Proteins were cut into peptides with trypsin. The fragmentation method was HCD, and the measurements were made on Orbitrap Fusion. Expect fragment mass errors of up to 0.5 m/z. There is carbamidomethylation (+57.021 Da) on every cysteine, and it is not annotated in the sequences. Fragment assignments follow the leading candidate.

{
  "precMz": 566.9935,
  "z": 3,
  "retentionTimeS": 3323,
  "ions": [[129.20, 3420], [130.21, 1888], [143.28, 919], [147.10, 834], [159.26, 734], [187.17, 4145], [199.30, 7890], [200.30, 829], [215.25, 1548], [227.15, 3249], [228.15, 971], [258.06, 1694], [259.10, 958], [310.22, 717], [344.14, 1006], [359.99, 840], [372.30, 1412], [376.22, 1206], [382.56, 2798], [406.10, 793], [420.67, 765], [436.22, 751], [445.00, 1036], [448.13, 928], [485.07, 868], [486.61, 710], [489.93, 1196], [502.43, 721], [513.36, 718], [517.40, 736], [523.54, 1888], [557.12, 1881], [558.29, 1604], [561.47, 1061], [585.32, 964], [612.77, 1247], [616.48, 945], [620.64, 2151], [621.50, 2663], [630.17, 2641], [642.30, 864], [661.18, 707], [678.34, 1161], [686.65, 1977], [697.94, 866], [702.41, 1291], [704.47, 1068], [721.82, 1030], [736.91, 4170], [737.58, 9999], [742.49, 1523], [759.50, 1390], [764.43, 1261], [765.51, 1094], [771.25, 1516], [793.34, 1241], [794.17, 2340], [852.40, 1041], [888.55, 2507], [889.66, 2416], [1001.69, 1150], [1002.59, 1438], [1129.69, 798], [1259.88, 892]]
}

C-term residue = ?
Lysine, i.e. K.

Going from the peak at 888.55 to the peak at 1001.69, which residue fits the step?
Gap: 113.14 | Match: leucine or isoleucine (L/I) | Residue mass: 113.08

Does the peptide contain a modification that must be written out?
No.

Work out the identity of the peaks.
y1-H2O = 129.20, y1 = 147.10, y3++ = 159.26, a2 = 199.30, b2 = 227.15, b3-H2O = 310.22, b7++ = 406.10, y11+++ = 420.67, y8++ = 445.00, y11++ = 630.17, y12++ = 686.65, y13++ = 736.91, y7 = 759.50, y8 = 888.55, y9 = 1001.69, y10 = 1129.69

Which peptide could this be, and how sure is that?
ILTLEQIEANKEGIK, 99%

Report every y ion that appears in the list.
y1, y3, y7, y8, y9, y10, y11, y12 and y13.

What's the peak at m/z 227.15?
m/z 227.15 is labelled b2, which refers to the first 2 residues (IL), charge 1+.

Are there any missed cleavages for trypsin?
1 found, after K11.